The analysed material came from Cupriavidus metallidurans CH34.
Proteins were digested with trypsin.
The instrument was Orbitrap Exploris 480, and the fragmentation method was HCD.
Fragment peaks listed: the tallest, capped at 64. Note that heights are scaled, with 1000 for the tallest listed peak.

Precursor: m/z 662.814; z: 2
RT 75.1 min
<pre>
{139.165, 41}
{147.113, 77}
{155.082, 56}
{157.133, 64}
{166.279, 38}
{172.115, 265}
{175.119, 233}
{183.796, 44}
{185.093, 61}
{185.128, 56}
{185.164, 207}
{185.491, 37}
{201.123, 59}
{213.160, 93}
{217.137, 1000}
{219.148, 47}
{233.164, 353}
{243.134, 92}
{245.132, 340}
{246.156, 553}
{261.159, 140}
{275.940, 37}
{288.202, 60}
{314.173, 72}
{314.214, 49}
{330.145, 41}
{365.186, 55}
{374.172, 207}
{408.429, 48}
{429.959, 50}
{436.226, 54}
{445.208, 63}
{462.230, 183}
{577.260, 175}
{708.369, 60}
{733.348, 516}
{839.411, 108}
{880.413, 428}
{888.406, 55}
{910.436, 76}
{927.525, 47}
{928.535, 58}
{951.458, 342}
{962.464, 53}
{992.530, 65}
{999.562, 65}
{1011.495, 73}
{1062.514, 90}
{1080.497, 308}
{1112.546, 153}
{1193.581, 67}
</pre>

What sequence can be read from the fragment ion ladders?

Since the precursor at m/z 662.814 has charge 2+, its neutral mass is 1323.613 Da.

y series, reading in from the C-terminus, initial value water plus a proton (19.018):
y1 175.119: +156.101 = R
y2 246.156: +71.037 = A
y4 462.230: +216.074 = a gap that fits D + T, or E + S (order open)
y5 577.260: +115.030 = D
y 733.348: +156.088 = a gap that fits R, or G + V (order open)
y 880.413: +147.065 = F
y 951.458: +71.045 = A
y 1080.497: +129.039 = E
y 1193.581: +113.084 = L/I
Difference between MH+ and the last y ion: 131.04 = M

b series, N-terminal end first, starting from the mass of a proton (1.007):
b2 245.132: +244.125 = a gap that fits F + P, or L/I + M (order open)
b3 374.172: +129.040 = E
b4 445.208: +71.036 = A

From these steps alone: MLEAF[156.088 Da]D[216.074 Da]AR. L stands for leucine or isoleucine, which have the same mass.

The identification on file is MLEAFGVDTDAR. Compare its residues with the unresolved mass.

156.088: GV, 156.090 by calculation
216.074: TD, 216.075 by calculation
Peptide mass: 1323.613 Da (calculated).

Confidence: 99%
Marked peaks: a2 (217.137), y2 (246.156), y7 (733.348), y8 (880.413), y9 (951.458), b2 (245.132), y10 (1080.497), y1 (175.119), b3 (374.172), y4 (462.230), y5 (577.260), int(LE) (243.134), int(LEA) (314.173), y11 (1193.581), b4 (445.208)